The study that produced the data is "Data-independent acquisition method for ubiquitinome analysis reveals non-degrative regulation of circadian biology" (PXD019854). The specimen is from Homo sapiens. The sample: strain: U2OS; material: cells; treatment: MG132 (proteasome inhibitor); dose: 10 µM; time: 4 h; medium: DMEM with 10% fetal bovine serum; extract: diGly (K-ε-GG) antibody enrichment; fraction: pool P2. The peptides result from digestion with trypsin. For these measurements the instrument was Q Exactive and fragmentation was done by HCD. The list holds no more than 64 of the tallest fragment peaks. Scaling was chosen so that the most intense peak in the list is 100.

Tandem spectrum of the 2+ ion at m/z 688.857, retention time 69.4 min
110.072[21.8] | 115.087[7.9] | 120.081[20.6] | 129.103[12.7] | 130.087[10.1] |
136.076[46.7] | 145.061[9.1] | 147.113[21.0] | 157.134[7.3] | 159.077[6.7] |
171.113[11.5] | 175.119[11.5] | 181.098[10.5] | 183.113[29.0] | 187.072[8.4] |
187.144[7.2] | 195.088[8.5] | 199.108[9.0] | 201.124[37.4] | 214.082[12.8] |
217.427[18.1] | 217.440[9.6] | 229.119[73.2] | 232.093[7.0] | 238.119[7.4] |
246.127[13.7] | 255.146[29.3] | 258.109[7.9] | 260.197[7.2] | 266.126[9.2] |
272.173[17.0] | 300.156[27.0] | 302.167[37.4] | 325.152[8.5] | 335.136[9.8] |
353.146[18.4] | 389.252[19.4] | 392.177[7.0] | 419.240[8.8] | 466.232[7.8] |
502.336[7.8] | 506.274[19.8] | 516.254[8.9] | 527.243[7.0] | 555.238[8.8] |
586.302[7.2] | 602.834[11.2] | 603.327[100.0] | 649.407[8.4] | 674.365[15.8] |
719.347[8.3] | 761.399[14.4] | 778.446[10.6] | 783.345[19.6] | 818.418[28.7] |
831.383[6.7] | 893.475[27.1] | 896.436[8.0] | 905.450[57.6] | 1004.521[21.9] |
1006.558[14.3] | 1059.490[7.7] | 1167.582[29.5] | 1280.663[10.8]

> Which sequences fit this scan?
DGPTLDEFLK(gg)K, probability 0.99

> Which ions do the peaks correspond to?
120.08 is immonium F, 129.10 is y1-H2O+, 130.09 is y1-NH3+, 145.06 is a2+, 147.11 is y1+, 353.15 is b4-H2O+, 389.25 is y2+, 466.23 is b5-H2O+, 502.34 is y3+, 602.83 is y9++, 649.41 is y4+, 778.45 is y5+, 893.48 is y6+, 1006.56 is y7+